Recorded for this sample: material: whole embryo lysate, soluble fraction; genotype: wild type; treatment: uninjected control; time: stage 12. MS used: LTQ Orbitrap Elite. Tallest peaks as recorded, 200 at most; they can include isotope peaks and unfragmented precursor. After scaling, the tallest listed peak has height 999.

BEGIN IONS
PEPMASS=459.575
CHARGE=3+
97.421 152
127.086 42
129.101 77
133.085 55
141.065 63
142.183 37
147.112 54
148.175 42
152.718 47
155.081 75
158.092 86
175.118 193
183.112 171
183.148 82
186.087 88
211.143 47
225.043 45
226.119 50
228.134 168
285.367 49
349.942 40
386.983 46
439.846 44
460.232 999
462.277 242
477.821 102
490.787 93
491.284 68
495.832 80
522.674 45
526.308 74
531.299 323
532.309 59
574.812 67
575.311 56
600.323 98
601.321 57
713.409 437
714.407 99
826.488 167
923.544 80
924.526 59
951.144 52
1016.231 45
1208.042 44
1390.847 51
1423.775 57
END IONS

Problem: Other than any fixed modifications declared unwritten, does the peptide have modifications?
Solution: Yes. Reportable: phosphorylation on S8.

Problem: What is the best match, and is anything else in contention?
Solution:
1. INAGPLLS(+79.97)PMKR, almost certain, 99%

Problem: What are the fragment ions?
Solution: 175.118 is y1; 531.299 is y4; 228.134 is b2; 158.092 is y1-NH3; 600.323 is y5-H3PO4; 713.409 is y6-H3PO4; 826.488 is y7-H3PO4; 923.544 is y8-H3PO4; 462.277 is y8-H3PO4++; 490.787 is y9-H3PO4++; 526.308 is y10-H3PO4++; 127.086 is internal GP-CO; 155.081 is internal GP; 183.148 is internal PL-CO; 186.087 is internal NA; 211.143 is internal PL; 226.119 is internal AGP; 491.284 is y9-H3PO4++ 13C; 532.309 is y4 13C; 601.321 is y5-H3PO4 13C; 714.407 is y6-H3PO4 13C

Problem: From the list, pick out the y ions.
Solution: y1 and y4.

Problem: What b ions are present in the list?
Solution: b2.